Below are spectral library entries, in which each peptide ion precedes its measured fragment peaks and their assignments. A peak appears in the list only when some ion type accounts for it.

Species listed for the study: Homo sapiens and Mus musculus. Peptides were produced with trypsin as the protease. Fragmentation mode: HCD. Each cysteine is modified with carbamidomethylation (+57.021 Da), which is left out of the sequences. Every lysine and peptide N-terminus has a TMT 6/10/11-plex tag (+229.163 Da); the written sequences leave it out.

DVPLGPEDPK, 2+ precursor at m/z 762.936
```
155.083;1 "internal GP"
183.149;2 "internal PL-CO"
211.144;1 "internal PL"
230.170;24 "tag ion"
268.166;1 "internal PLG"
284.123;1 "internal GPE"
342.130;2 "internal PED"
345.197;48 "b1"
376.275;11 "y1"
399.151;3 "internal GPED"
407.728;1 "y5^2"
416.271;18 "a2"
444.265;30 "b2"
473.328;100 "y2"
541.315;9 "b3"
588.354;3 "y3"
609.287;6 "internal PLGPED"
626.407;4 "a4"
654.401;8 "b4"
711.422;7 "b5"
753.935;1 "precursor-H2O^2"
814.449;5 "y5"
871.466;7 "y6"
1052.542;17 "b8"
1081.603;10 "y8"
1180.674;1 "y9"
```
Posterior probability: 99%

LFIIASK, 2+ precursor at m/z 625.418
```
120.080;7 "imm(F)"
230.170;100 "tag ion"
315.260;40 "a1"
343.255;46 "b1"
376.275;23 "y1"
463.309;29 "y2"
490.323;44 "b2"
534.346;50 "y3"
575.417;12 "a3"
603.408;41 "b3"
647.433;29 "y4"
716.496;21 "b4"
760.512;17 "y5"
787.536;11 "b5"
907.585;47 "y6"
```
Posterior probability: 90%
Not ruled out: IFLIASK - 10%